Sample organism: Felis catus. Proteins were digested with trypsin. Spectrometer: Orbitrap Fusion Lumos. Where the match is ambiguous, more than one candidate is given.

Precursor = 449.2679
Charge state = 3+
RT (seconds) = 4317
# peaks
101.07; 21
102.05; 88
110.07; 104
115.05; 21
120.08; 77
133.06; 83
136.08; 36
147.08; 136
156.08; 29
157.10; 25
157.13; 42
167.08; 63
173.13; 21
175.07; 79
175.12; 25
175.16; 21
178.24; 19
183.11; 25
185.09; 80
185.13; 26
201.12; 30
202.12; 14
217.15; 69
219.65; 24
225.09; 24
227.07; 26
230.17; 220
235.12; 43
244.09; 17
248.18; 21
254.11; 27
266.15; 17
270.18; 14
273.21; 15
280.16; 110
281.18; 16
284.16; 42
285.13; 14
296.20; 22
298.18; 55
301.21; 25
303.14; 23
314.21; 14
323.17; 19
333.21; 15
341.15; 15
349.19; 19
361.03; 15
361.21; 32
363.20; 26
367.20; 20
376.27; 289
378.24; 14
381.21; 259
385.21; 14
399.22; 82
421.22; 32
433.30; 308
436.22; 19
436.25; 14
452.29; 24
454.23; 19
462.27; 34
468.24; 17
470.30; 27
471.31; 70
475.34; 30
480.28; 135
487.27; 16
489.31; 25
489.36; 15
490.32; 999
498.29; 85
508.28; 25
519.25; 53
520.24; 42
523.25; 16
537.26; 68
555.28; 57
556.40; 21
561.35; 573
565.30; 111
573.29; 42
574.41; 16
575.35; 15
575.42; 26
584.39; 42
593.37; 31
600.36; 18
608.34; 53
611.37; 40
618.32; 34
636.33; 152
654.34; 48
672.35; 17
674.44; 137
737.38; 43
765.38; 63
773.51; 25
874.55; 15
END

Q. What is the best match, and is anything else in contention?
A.
* SSPSLTVLAGGK(tmt) - 99%

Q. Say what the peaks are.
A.
376.27  y(1)
433.30  y(2)
217.15  y(2)++
490.32  y(3)
561.35  y(4)
281.18  y(4)++
674.44  y(5)
773.51  y(6)
874.55  y(7)
175.07  b(2)
573.29  b(6)
672.35  b(7)
254.11  b(3)-H2O
341.15  b(4)-H2O
454.23  b(5)-H2O
555.28  b(6)-H2O
654.34  b(7)-H2O
147.08  a(2)
115.05  int(GG)
157.10  int(SP-CO)
157.13  int(LA-CO)
167.08  int(SP-H2O)
173.13  int(SL-CO)
183.11  int(SL-H2O)
185.09  int(SP)
185.13  int(LA)
201.12  int(SL)
280.16  int(PSL-H2O)
296.20  int(LTV-H2O)
298.18  int(PSL)
314.21  int(LTV)
385.21  int(SPSL)
399.22  int(PSLT)
498.29  int(PSLTV)
611.37  int(PSLTVL)
230.17  tag ion